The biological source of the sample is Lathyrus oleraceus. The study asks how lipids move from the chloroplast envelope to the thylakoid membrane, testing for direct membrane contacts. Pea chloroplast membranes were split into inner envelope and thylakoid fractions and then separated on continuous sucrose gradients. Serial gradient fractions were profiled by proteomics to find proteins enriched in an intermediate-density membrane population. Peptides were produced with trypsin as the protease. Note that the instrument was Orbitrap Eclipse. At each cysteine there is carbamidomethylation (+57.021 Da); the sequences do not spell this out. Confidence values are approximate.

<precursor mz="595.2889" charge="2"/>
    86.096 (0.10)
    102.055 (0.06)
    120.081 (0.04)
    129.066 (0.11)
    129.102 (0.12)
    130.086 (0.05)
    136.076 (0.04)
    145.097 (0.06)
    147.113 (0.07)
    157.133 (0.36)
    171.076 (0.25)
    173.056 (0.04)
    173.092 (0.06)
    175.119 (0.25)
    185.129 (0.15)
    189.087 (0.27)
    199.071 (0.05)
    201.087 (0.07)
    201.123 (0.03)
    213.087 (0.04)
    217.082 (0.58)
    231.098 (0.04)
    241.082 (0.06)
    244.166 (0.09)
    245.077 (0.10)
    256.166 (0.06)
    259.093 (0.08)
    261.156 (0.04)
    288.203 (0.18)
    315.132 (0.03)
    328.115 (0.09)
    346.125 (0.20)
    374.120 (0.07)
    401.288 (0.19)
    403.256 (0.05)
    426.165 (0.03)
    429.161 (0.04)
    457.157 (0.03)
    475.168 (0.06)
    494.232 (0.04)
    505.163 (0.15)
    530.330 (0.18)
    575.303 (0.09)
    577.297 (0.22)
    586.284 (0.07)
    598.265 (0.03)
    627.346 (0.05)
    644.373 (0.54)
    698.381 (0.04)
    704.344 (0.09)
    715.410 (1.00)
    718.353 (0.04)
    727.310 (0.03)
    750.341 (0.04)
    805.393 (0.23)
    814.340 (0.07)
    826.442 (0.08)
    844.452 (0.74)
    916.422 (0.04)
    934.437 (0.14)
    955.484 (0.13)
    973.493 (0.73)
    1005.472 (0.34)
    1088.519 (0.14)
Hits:
1. TDEEANELLR [99%]
Modified residues: none
Theoretical neutral mass: 1188.5622 Da
Mass error: +0.8 ppm
Share of listed intensity explained: 66%
Cleavages seen: 9 of 9
Measured neutral mass: 1188.563 Da
Order not fixed by the main ion series: none
Ion assignments: y1 (175.119), y2 (288.203), y3 (401.288), y4 (530.330), y5 (644.373), y6 (715.410), y7 (844.452), y8 (973.493), y9 (1088.519), b2 (217.082), b3 (346.125), b4 (475.168), y5-NH3 (627.346), y6-NH3 (698.381), y7-H2O (826.442), y8-H2O (955.484), b2-H2O (199.071), b3-H2O (328.115), b4-H2O (457.157), a2 (189.087), precursor-H2O 2+ (586.284), int EA-CO (173.092), int EA (201.087), int EE-CO (231.098), int EE-H2O (241.082), int DE (245.077), int EE (259.093), int EAN (315.132), int DEE (374.120), immonium L/I (86.096), immonium E (102.055)